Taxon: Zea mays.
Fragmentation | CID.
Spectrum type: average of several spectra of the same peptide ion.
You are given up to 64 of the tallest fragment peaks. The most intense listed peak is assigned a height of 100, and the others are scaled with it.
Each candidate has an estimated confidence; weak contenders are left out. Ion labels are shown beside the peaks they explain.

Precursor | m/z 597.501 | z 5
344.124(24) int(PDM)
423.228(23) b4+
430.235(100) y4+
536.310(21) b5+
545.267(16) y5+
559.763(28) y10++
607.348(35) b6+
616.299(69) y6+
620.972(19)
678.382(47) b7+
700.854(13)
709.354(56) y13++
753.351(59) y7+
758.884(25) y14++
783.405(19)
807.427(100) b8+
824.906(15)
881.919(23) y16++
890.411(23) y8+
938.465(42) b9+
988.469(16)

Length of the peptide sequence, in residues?
The peptide is 28 residues long.

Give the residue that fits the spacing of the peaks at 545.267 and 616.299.
The difference is 71.032, which corresponds to alanine (A), residue mass 71.037.

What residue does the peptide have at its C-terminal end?
R, arginine.

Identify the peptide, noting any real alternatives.
  TALHLAAEMVSPDMVSVLLDHHADPSAR (99%)

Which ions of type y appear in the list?
y4, y5, y6, y7, y8, y10, y13, y14 and y16.

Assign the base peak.
The peak at m/z 430.235 belongs to y4+, i.e. the last 4 residues (PSAR), charge 1+.

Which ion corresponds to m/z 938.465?
The annotation at m/z 938.465 is b9+, which stands for the first 9 residues (TALHLAAEM), charge 1+.

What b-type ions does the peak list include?
b4, b5, b6, b7, b8 and b9.